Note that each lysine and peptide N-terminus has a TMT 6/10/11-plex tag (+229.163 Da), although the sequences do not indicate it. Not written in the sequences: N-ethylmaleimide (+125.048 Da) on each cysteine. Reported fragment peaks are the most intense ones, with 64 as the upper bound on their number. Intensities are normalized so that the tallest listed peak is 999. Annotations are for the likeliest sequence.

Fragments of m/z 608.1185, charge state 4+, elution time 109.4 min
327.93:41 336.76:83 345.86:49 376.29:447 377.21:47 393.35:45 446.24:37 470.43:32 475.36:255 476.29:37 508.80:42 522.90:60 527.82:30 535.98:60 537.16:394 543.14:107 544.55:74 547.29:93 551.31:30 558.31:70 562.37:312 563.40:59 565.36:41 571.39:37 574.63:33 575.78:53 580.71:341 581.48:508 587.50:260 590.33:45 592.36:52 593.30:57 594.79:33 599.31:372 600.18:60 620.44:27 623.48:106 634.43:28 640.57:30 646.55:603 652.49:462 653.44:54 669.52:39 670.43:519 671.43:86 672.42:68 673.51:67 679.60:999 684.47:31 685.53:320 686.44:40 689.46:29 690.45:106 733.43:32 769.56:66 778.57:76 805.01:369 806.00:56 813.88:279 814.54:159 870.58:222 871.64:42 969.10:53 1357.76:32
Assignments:
* 679.60 = b11^2
* 670.43 = b4
* 376.29 = y1
* 537.16 = y8^2
* 805.01 = b14-H2O^2
* 562.37 = y3
* 813.88 = b14^2
* 475.36 = y2
* 870.58 = b15^2
* 690.45 = y4
* 671.43 = b4 13C
* 336.76 = y4-H2O^2
* 778.57 = b13^2
* 558.31 = b9^2
* 769.56 = b13-H2O^2
* 563.40 = y3 13C
* 593.30 = y9^2
* 969.10 = b17-H2O^2
* 345.86 = y4^2
* 377.21 = y1 13C
* 476.29 = y2 13C
* 571.39 = b3
* 1357.76 = b11
Candidate peptides:
1. VELVPPT(-h2o)PAEIPTAIQSVK (30%)
Measured neutral mass: 2428.445 Da

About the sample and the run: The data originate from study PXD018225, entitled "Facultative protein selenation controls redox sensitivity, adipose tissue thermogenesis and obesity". The sample material stems from Mus musculus. Proteins were digested with trypsin. Instrument: LTQ Orbitrap Velos, CID. Fragment masses are of low resolution, good to about 0.5 m/z.